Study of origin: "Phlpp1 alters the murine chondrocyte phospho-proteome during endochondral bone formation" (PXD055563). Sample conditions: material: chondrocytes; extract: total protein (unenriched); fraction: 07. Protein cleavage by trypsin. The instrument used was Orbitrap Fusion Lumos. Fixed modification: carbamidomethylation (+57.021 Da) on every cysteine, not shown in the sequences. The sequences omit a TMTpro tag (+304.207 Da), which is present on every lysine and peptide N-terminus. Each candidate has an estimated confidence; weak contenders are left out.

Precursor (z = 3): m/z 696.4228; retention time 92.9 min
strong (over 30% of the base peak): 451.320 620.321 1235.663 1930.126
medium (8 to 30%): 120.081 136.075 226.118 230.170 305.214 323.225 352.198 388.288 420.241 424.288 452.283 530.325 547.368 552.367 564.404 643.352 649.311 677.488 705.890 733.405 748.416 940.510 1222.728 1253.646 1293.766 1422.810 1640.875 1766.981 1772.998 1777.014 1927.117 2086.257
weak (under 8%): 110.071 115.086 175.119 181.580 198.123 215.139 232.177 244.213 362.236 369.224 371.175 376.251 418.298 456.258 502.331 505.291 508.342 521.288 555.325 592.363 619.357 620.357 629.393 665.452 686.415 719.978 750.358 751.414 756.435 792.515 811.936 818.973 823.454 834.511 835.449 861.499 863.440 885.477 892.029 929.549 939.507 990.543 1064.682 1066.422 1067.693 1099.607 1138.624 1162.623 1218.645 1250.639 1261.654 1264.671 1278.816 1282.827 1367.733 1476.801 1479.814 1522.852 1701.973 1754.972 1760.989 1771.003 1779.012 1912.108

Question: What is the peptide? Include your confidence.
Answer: DNDTLKDLLK (prob. 99%)

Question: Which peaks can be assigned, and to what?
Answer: y1 +K at 451.320, y2 +L at 564.404, y3 +L at 677.488, y4 +D at 792.515, y7++ +TLK at 719.978, y9++ +ND at 834.511, b1 +D at 420.241, b3 +ND at 649.311, b4 +T at 750.358, b5 +L at 863.440, b7++ +KD at 705.890, b9++ +LL at 818.973, a5 at 835.449, whole tag at 305.214
Apparently also in the isolation window: FPMAAISPPR (2+, m/z 695.89): y1 at 175.119, y3 at 369.224, y4 at 456.258, b4 at 751.414, y9 at 939.507